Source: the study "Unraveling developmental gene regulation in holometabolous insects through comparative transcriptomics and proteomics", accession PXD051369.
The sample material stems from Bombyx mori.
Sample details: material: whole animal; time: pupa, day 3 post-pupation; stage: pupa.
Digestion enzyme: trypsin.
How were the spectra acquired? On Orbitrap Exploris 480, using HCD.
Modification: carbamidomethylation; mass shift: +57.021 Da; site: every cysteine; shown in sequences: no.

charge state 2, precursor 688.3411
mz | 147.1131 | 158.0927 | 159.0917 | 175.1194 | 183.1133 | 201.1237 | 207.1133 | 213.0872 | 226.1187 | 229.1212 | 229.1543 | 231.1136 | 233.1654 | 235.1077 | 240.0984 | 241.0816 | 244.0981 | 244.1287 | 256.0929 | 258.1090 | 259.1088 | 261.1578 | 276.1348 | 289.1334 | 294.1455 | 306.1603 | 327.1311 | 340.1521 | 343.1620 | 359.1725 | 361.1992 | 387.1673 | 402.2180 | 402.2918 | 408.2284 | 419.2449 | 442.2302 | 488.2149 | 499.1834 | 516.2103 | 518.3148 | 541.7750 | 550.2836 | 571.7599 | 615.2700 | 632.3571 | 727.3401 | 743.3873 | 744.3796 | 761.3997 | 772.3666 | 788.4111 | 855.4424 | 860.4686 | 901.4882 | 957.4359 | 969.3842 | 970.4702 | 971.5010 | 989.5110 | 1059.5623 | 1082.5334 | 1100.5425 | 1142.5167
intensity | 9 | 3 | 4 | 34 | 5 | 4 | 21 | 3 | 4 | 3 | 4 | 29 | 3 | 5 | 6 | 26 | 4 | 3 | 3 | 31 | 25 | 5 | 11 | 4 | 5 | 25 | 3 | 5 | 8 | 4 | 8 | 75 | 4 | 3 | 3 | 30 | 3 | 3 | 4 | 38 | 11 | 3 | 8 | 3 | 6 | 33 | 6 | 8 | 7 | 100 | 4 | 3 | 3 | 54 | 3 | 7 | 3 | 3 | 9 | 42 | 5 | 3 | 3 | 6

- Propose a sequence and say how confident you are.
  (-17.03)-QFQEVENVIMR (0.99)

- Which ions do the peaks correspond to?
  - y1-NH3, 158.09
- y1, 175.12
- int. EV-CO, 201.12
- int. EV, 229.12
- a2, 231.11
- int. QE-H2O, 240.10
- int. QE, 258.11
- b2, 259.11
- int. FQ, 276.13
- y2-NH3, 289.13
- y2, 306.16
- int. VEN, 343.16
- a3, 359.17
- b3, 387.17
- y3-NH3, 402.22
- y3, 419.24
- int. VENV, 442.23
- a4, 488.21
- b4-NH3, 499.18
- b4, 516.21
- y4, 518.31
- y9-H2O^2, 550.28
- y5, 632.36
- y6-H2O, 743.39
- y6-NH3, 744.38
- y6, 761.40
- y7, 860.47
- b8, 957.44
- y8-H2O, 971.50
- y8, 989.51
- y9-NH3, 1100.54